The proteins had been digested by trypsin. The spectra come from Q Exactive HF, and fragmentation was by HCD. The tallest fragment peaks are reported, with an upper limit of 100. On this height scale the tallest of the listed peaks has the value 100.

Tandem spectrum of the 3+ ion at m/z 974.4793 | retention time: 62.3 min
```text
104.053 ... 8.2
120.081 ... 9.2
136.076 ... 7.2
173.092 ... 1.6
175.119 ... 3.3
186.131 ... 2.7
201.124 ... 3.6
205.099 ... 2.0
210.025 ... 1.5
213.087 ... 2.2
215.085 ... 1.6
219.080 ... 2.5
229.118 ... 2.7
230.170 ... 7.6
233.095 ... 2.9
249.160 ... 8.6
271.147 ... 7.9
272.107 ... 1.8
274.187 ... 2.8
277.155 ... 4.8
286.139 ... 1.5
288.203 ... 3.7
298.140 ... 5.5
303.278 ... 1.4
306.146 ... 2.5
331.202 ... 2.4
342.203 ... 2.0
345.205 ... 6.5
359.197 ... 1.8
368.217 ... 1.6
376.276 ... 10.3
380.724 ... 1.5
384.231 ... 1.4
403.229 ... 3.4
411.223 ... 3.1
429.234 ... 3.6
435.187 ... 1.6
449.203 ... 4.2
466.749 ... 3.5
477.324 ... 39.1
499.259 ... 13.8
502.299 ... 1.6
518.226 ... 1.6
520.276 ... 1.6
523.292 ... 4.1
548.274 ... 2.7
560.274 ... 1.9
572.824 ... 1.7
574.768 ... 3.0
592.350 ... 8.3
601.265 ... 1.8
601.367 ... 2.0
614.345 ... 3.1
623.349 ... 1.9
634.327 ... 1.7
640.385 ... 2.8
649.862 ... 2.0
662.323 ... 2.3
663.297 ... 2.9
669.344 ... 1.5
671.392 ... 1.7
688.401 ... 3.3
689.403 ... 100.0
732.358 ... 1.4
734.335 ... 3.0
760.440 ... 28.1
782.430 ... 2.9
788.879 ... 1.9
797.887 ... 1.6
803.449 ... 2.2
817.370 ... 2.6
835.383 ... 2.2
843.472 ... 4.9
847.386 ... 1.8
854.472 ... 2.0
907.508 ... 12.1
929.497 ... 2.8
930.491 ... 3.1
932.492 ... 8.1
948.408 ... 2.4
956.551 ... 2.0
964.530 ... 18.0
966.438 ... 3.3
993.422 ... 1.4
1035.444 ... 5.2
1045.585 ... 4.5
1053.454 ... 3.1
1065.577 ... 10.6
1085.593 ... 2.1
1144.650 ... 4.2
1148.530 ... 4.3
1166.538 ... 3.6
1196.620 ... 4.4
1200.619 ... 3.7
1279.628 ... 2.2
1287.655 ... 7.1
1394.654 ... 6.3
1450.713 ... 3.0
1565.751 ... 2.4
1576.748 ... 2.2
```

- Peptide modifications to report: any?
  Yes. Modification entry: a TMT 6/10/11-plex tag on K25.

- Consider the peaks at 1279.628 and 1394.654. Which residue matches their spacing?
  The observed gap, 115.026, agrees with the residue mass of aspartate (D), 115.027.

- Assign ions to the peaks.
  y(1) (376.276); y(2) (477.324); y(3) (592.350); y(4) (689.403); y(4)++ (345.205); y(5) (760.440); y(5)++ (380.724); y(6) (907.508); y(7) (964.530); y(8) (1065.577); y(9) (1196.620); b(2) (277.155); b(4) (449.203); b(5) (548.274); b(6) (663.297); b(7) (734.335); b(8) (835.383); b(10) (1053.454); b(11) (1166.538); b(12) (1279.628); b(13) (1394.654); y(4)-H2O (671.392); b(8)-H2O (817.370); b(9)-H2O (948.408); b(10)-H2O (1035.444); b(11)-H2O (1148.530); b(15)-H2O (1576.748); a(2) (249.160); a(5) (520.276); int AT (173.092); int SI (201.124); int GF (205.099); int PD (213.087); int TM-H2O (215.085); int MS (219.080); int LD (229.118); int TM (233.095); int LGD (286.139); int TGF (306.146); int ILD (342.203); int SILD (429.234); imm(M) (104.053); imm(F) (120.081); imm(Y) (136.076); intact tag (230.170)

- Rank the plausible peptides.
    YLGDVDATMSILDISMMTGFAPDTK(tmt) - 99%

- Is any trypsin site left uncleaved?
  None.

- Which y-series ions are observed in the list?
  y1, y2, y3, y4, y5, y6, y7, y8 and y9.

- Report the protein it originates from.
  Complement C3 (C3, P01027), residues 1392 to 1416.